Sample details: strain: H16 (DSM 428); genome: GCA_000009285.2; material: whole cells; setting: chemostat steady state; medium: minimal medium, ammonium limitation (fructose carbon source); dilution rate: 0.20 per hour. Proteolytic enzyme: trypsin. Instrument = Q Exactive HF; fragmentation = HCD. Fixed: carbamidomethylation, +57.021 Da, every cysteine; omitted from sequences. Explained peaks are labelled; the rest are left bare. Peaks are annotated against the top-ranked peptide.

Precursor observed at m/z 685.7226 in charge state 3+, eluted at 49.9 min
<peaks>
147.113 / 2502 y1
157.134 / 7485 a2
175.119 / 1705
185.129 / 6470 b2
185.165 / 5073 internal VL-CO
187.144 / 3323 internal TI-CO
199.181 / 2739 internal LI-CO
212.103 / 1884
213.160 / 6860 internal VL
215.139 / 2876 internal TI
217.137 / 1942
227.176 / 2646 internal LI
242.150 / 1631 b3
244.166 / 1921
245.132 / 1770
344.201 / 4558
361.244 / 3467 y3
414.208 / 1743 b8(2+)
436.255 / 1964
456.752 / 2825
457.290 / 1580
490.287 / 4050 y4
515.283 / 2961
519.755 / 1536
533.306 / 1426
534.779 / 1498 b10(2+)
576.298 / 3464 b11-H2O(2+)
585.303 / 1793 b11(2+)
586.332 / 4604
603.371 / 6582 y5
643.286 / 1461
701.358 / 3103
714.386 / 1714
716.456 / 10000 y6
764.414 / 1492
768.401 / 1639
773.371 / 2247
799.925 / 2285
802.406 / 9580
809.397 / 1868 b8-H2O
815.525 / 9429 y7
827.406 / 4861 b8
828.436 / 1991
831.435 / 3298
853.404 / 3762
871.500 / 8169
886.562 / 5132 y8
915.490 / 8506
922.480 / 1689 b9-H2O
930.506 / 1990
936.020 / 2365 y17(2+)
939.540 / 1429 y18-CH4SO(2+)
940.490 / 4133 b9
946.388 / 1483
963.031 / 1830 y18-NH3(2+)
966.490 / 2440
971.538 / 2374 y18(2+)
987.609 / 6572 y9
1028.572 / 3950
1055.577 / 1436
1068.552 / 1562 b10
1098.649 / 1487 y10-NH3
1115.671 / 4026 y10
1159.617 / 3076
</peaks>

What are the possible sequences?
1. IAGSLHM(+15.99)TIQTAVLIETLK: 99%

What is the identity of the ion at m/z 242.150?
m/z: 242.150 | Ion: b3 | Description: the first 3 residues (IAG), charge 1+

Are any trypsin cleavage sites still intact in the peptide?
Missed sites: 0.

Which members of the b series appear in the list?
b2, b3, b8, b9, b10 and b11.